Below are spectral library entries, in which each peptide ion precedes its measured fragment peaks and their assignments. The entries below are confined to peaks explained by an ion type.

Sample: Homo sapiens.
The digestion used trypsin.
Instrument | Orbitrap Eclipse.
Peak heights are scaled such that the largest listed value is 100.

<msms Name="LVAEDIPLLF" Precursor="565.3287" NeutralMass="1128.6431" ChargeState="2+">
<mz>86.096 120.080 166.086 183.149 185.164 211.143 213.160 279.171 316.115 324.230 489.311 500.275 528.267 613.357 641.352 738.406 851.489</mz>
<intensity>70 68 100 10 37 30 22 66 14 23 24 8 40 13 74 49 48</intensity>
<label>"immonium L/I" "immonium F" "y1" "internal IP-CO" "a2" "internal IP" "b2" "y2" "internal AED" "internal IPL" "y4" "a5" "b5" "a6" "b6" "b7" "b8"</label>
</msms>
Estimated probability: 0.99